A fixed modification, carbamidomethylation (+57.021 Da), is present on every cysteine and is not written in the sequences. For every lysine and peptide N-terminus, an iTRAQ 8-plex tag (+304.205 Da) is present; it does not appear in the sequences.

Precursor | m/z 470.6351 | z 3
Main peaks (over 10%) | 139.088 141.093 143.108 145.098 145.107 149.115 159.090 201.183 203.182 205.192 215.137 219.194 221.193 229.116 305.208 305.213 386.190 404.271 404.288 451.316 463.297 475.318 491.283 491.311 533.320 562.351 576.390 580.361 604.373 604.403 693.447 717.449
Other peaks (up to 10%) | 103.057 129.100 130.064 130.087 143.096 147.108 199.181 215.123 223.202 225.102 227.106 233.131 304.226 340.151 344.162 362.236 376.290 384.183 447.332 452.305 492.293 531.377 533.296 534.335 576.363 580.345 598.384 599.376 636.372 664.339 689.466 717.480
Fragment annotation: whole tag 305.213 | a1 376.290 | b1 404.288 | y1 451.316 | b2 475.318 | y2-H2O 562.351 | a3 576.363 | y2 580.361 | y3 693.447 | b4 717.449
Interpretation: VAELLEK
Match confidence: high, 90%
Next best: -
Modifications: only the fixed ones
Calculated monoisotopic mass: 1408.8751 Da
Precursor mass error: +5.9 ppm
Share of listed intensity explained: 22%
Cleavages seen: 5 of 6
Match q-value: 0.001
From protein: Scaffolding anchor of CK1 domain-containing protein (FAM83H, A0ABI7VWF1)
Protein positions: 804-810
Organism: Felis catus

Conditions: This sample is of Felis catus origin. Sample details: time: 7 days post-infection. The digestion used trypsin. Instrument for these spectra: TripleTOF 5600.